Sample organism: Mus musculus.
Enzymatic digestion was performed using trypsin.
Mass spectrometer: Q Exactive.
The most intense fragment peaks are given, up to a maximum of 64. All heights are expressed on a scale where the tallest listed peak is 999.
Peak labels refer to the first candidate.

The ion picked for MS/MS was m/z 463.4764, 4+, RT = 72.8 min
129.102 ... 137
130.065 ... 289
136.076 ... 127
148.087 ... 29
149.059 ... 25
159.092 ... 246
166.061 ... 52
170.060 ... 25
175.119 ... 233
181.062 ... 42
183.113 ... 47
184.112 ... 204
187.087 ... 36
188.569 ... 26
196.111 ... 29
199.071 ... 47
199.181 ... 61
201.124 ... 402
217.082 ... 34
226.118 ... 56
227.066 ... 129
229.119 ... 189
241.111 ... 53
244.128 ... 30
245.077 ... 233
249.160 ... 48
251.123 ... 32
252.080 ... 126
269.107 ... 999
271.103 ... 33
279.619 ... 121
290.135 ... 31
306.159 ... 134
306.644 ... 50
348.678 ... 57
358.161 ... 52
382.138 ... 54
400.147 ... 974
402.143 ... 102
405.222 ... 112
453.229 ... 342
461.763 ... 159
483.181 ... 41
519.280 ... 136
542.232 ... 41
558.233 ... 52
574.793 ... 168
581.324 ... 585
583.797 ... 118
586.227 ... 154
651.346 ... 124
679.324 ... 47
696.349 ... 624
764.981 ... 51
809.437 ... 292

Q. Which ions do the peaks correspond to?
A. 159.092 -> imm W, 175.119 -> y1, 201.124 -> internal VE-CO, 217.082 -> internal ED-CO, 227.066 -> internal ED-H2O, 229.119 -> internal VE, 241.111 -> a2, 244.128 -> internal DK, 245.077 -> internal ED, 269.107 -> b2, 306.159 -> y2, 348.678 -> y5²⁺, 358.161 -> internal EDL, 382.138 -> b3-H2O, 400.147 -> b3, 405.222 -> y6²⁺, 453.229 -> y3, 461.763 -> y7²⁺, 519.280 -> y8²⁺, 558.233 -> a4, 574.793 -> y9-H2O²⁺, 581.324 -> y4, 583.797 -> y9²⁺, 586.227 -> b4, 679.324 -> y5-NH3, 696.349 -> y5, 809.437 -> y6

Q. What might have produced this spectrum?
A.
1) MHMWVEDLLDKFMR, 0.99

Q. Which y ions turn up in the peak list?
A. y1, y2, y3, y4, y5, y6, y7, y8 and y9.

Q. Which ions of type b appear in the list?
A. b2, b3 and b4.

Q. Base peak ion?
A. The ion observed at m/z 269.107 is b2. It represents the first 2 residues (MH), charge 1+.